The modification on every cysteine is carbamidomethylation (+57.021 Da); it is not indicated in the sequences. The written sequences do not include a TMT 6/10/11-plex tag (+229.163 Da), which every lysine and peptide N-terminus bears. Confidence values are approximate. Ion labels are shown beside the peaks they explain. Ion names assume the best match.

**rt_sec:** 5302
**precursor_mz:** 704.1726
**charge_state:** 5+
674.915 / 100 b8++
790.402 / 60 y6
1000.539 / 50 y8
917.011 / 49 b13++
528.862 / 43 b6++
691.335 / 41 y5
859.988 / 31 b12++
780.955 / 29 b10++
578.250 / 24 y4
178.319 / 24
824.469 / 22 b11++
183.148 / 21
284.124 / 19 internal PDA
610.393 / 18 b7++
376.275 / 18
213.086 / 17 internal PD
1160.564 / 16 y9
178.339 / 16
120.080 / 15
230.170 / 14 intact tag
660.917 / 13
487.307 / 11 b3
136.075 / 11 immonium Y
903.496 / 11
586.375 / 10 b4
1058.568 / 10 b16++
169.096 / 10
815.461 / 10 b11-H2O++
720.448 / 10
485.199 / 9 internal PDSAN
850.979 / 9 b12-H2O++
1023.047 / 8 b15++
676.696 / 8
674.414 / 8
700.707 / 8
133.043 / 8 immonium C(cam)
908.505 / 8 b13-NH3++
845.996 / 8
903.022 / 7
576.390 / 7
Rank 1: GSIVLKYEPDSANPDALQCPIVLCGWR
Confidence in the match: near certain, 99%
Elemental formula: C151[13C]8H252N38[15N]2O45S2; Calculated monoisotopic mass: 3515.8311 Da; Precursor error: -1.3 ppm; Explained intensity: 77%; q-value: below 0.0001; Source protein: RNA cytosine C(5)-methyltransferase NSUN2 (NSUN2, Q08J23); Order not shown by the fragments: G1-I3, L5-K6, P9-D10, P14-D15, L17-Q18, P20-I21, C24-R27

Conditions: Organism of origin: Homo sapiens. Experimental condition: material: cultured cells. Protease: trypsin. Fragmentation: HCD; instrument: Orbitrap Fusion Lumos.